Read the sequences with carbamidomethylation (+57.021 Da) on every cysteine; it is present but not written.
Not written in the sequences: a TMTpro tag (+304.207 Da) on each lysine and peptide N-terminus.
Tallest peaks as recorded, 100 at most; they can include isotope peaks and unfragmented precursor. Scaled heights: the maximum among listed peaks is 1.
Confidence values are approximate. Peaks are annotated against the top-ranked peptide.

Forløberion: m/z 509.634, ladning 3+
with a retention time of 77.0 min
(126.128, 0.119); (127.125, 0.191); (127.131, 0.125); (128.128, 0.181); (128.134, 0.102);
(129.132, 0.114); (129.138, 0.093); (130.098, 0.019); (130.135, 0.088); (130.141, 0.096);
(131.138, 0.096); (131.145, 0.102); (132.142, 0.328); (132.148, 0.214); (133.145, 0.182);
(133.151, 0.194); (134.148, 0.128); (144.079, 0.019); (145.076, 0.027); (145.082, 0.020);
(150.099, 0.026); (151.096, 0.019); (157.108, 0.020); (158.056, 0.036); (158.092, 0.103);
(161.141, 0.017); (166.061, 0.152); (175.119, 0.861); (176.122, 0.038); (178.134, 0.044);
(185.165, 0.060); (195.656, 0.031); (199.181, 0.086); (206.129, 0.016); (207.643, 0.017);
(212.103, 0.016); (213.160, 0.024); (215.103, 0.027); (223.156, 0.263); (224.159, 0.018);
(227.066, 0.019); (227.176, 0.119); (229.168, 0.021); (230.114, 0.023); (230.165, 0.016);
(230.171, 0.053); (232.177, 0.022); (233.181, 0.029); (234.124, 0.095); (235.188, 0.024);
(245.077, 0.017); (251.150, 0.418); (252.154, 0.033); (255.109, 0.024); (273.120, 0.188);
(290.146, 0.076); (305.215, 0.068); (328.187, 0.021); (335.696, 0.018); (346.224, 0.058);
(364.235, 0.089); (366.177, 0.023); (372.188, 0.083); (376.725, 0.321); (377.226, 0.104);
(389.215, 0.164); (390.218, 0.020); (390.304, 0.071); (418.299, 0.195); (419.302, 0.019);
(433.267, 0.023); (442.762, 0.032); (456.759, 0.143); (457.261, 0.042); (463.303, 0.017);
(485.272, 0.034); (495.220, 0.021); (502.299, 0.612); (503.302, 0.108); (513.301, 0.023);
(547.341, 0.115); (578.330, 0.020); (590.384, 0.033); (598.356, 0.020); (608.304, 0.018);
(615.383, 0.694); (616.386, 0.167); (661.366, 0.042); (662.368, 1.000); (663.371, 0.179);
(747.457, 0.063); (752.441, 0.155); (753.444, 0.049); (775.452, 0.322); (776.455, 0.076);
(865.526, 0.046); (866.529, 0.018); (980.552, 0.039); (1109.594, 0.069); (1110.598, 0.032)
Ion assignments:
- tag reporter, 126.128
- tag reporter, 127.125
- tag reporter, 127.131
- tag reporter, 128.128
- tag reporter, 128.134
- tag reporter, 129.132
- tag reporter, 129.138
- tag reporter, 130.135
- tag reporter, 130.141
- tag reporter, 131.138
- tag reporter, 131.145
- tag reporter, 132.142
- tag reporter, 132.148
- tag reporter, 133.145
- tag reporter, 133.151
- tag reporter, 134.148
- y1-H2O, 157.108
- y1-NH3, 158.092
- y1, 175.119
- y1 isotope, 176.122
- LV-CO internal, 185.165
- LL-CO internal, 199.181
- LV internal, 213.160
- VD internal, 215.103
- IH-CO internal, 223.156
- IH-CO internal isotope, 224.159
- ED-H2O internal, 227.066
- LL internal, 227.176
- ED internal, 245.077
- IH internal, 251.150
- IH internal isotope, 252.154
- y2-NH3, 273.120
- y2, 290.146
- whole tag, 305.215
- LVD internal, 328.187
- IHL internal, 364.235
- DIH internal, 366.177
- y3-NH3, 372.188
- y6^2+, 376.725
- y6^2+ isotope, 377.226
- y3, 389.215
- y3 isotope, 390.218
- a1, 390.304
- b1, 418.299
- b1 isotope, 419.302
- y7^2+, 433.267
- b5^2+, 456.759
- b5^2+ isotope, 457.261
- HLLV internal, 463.303
- y4-NH3, 485.272
- EDIH internal, 495.220
- y4, 502.299
- y4 isotope, 503.302
- b6^2+, 513.301
- b2, 547.341
- y5-NH3, 598.356
- y5, 615.383
- y5 isotope, 616.386
- b3, 662.368
- b3 isotope, 663.371
- a4, 747.457
- y6, 752.441
- y6 isotope, 753.444
- b4, 775.452
- b4 isotope, 776.455
- y7, 865.526
- y7 isotope, 866.529
- y8, 980.552
- y9, 1109.594
- y9 isotope, 1110.598
Candidate sequences:
* IEDIHLLVDR - 99%
Modifications: only the fixed ones; Chemical formula: C62[13C]7H116N16[15N]2O20; Protein: Autotaxin (Enpp2, Q64610); Observed mass: 1525.880 Da; Order taken from the database: none

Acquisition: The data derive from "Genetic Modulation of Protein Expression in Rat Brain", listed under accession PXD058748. Sample: Rattus norvegicus. Protease for the digest: trypsin. For these measurements the instrument was Orbitrap Fusion and fragmentation was done by HCD.